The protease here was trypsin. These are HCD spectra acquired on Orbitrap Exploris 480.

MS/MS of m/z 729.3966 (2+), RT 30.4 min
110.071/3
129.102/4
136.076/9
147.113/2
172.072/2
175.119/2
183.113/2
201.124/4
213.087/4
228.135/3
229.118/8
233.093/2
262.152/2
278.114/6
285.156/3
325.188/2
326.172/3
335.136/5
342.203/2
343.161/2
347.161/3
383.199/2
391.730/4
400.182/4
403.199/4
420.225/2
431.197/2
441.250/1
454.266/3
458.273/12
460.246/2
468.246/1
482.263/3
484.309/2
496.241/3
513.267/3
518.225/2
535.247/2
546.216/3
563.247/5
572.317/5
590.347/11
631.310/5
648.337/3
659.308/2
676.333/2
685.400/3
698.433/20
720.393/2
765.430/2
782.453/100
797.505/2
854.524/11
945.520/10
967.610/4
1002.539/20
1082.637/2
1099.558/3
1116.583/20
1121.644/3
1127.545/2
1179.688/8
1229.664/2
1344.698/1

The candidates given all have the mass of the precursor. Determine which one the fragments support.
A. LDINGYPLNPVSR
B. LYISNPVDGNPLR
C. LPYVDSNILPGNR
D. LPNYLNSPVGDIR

Best fit: A

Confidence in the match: 99%
Peak assignments: 136.08 -> Y immonium; 172.07 -> int NG; 175.12 -> y1; 201.12 -> a2; 228.14 -> int IN; 229.12 -> b2; 262.15 -> y2; 285.16 -> int ING; 325.19 -> int PLN; 335.14 -> int NGY; 342.20 -> b3; 343.16 -> int DIN; 391.73 -> y7 2+; 400.18 -> int DING; 441.25 -> y4-NH3; 458.27 -> y4; 496.24 -> b5-NH3; 513.27 -> b5; 572.32 -> y5; 648.34 -> a6; 659.31 -> b6-NH3; 676.33 -> b6; 685.40 -> y6; 720.39 -> p-H2O 2+; 765.43 -> y7-NH3; 782.45 -> y7; 945.52 -> y8; 1002.54 -> y9; 1099.56 -> y10-NH3; 1116.58 -> y10; 1229.66 -> y11; 1344.70 -> y12